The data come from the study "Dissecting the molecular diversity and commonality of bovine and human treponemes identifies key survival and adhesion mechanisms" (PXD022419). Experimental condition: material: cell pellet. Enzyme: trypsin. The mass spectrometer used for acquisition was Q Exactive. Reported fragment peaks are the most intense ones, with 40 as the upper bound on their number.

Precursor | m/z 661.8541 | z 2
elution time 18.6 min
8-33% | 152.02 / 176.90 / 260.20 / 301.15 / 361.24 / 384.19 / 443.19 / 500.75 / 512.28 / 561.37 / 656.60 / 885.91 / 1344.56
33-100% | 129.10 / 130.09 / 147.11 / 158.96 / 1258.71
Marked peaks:
* 147.11 = y1
* 260.20 = y2
* 361.24 = y3
* 561.37 = y5
* 301.15 = b3
* 129.10 = y1-18
* 130.09 = y1-17
* 384.19 = b4-64
* 512.28 = b5-64
Match: KGDM[Oxidation]KGETVTIK
Probability: 90%
Elemental formula: C55H99N15O20S
Monoisotopic mass: 1321.6912 Da
Mass error: +1.9 ppm
Bond coverage: 5 of 11
Protein: Maltodextrin-binding protein (HMPREF9195_02129, A0AA87NKD9)
Position in protein: 30-41
Observed mass: 1321.694 Da
Order not fixed by the main ion series: K1-D3, M4-E7, T8-V9